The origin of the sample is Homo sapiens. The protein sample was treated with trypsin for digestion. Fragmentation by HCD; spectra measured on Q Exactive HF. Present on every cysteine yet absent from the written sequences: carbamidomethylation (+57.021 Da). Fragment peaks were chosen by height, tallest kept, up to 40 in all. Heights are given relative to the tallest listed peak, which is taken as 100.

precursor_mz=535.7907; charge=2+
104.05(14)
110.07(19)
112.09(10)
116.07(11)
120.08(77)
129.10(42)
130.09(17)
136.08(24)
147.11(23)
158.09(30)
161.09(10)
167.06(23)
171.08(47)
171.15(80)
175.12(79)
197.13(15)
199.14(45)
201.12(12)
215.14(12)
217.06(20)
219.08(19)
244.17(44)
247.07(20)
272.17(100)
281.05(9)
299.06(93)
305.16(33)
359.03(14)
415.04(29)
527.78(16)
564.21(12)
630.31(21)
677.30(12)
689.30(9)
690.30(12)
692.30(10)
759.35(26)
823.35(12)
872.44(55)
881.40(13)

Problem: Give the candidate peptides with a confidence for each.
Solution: VVIEDAAEPK
Chance of being right: 99%

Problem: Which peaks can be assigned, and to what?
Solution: y1-H2O+ (129.10) | y1-NH3+ (130.09) | y1+ (147.11) | a2+ (171.15) | b2+ (199.14) | y2+ (244.17) | y6+ (630.31) | y7+ (759.35) | y8+ (872.44)

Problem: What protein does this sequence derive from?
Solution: Paralemmin-1 (PALM, O75781), residues 329 to 338.

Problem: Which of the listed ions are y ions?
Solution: y1, y2, y6, y7 and y8.

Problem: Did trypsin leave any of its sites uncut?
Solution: No missed sites.